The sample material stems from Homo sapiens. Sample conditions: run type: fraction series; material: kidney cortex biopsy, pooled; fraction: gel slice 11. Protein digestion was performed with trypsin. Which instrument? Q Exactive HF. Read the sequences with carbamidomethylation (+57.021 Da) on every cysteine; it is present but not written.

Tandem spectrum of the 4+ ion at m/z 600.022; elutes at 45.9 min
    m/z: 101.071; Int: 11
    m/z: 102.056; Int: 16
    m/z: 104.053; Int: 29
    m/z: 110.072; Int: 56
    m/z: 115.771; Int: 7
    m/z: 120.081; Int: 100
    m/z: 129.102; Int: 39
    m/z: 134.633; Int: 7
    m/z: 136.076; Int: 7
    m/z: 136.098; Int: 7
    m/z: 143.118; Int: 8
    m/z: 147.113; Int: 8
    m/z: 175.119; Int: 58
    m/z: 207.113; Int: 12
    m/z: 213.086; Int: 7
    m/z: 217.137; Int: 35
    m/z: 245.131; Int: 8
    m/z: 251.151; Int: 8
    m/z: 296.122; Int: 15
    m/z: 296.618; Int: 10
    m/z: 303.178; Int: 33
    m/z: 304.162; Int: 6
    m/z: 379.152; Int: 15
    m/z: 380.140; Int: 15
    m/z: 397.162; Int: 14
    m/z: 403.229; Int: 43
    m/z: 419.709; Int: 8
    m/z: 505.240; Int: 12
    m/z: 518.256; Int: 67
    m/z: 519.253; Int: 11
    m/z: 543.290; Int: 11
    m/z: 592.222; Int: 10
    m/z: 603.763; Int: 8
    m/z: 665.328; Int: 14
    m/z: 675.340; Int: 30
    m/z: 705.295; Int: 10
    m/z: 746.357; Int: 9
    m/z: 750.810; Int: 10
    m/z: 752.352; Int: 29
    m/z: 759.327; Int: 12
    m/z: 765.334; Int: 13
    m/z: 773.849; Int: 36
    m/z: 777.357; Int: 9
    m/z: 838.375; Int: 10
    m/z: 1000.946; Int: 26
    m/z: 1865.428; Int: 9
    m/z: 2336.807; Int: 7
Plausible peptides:
- QMHPDIESERYMQSFDVER | 99%
Modified residues: none
Matched intensity: 70%
Bond coverage: 10 of 18
Protein match: Peroxisomal acyl-coenzyme A oxidase 2 (ACOX2, Q99424)
Measured neutral mass: 2396.059 Da
Stretches of unproven order: Q1-H3, P4-I6, S8-M12
Fragment ions:
a1 101.07
immonium E 102.06
immonium M 104.05
immonium H 110.07
immonium F 120.08
immonium Y 136.08
y1 175.12
int. PD 213.09
b5-H2O²⁺ 296.12
b5-NH3²⁺ 296.62
y2 304.16
b3-H2O 379.15
b3-NH3 380.14
b3 397.16
y3 403.23
y4 518.26
b5-NH3 592.22
b10-NH3²⁺ 603.76
y5 665.33
b6-NH3 705.30
b12-NH3²⁺ 750.81
y6 752.35
b12²⁺ 759.33
y12-NH3²⁺ 765.33
y12²⁺ 773.85
y13²⁺ 838.38
y16²⁺ 1000.95